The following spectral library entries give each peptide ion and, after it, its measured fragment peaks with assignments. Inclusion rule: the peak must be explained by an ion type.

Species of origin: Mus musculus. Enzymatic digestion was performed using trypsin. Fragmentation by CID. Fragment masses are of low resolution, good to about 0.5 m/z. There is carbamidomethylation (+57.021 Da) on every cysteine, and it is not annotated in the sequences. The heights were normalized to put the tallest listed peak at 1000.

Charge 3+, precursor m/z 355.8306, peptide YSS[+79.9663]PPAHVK
136.15 : 176 <imm(Y)>; 251.33 : 83 <b2>; 323.33 : 105 <parent-98^3>; 324.83 : 689 <y6^2>; 349.87 : 127 <parent-18^3>; 359.34 : 93 <y7-98^2>; 402.77 : 1000 <y8-98^2>; 418.02 : 107 <b3>;
419.08 : 21 <b3 M+1>; 451.85 : 358 <y8^2>; 460.42 : 26 <b8^2>; 551.39 : 35 <y5>; 648.50 : 40 <y6>; 649.53 : 13 <y6 M+1>
Posterior probability: 99%

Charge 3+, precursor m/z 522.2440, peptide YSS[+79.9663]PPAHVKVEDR
400.13 : 38 <b3-18>; 406.38 : 1000 <y11-98^3>; 418.09 : 67 <b3>; 438.90 : 32 <y11^3>; 477.45 : 21 <y8^2>; 489.80 : 179 <parent-98^3>; 574.54 : 632 <y10^2>; 609.10 : 153 <y11-98^2>;
648.96 : 28 <y11-18^2>; 652.63 : 66 <y12-98^2>; 657.96 : 195 <y11^2>; 695.99 : 20 <b12^2>; 701.58 : 96 <y12^2>
Posterior probability: 99%

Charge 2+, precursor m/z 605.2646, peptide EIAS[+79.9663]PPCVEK
383.22 : 114 <b4-98>; 435.31 : 543 <y8-98^2>; 484.37 : 442 <y8^2>; 556.60 : 1000 <parent-98^2>; 560.37 : 132 <b5-18>; 729.38 : 592 <y6>; 730.40 : 191 <y6 M+1>; 896.34 : 156 <y7>;
897.39 : 98 <y7 M+1>; 967.52 : 191 <y8>; 968.48 : 93 <y8 M+1>
Posterior probability: 99%

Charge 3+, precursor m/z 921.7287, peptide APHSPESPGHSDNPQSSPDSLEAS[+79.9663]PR
639.32 : 29 <y5>; 813.76 : 97 <b16^2>; 833.19 : 239 <y24-98^3>; 839.30 : 63 <y7>; 848.04 : 94 <b17-18^2>; 860.11 : 425 <b9>; 865.99 : 1000 <y24^3>; 883.75 : 206 <y16^2>;
1029.65 : 40 <y19^2>; 1051.43 : 124 <y9>; 1052.61 : 60 <y9 M+1>; 1063.11 : 56 <b21^2>; 1137.31 : 96 <y21^2 or y22-98^2>; 1138.34 : 142 <y10>; 1139.46 : 41 <y10 M+1>; 1163.09 : 76 <b23^2>;
1180.38 : 86 <y23-98^2>; 1186.20 : 135 <y22^2>; 1197.47 : 74 <b24-98^2>; 1225.60 : 80 <y11>; 1229.78 : 90 <y23^2>
Posterior probability: 98%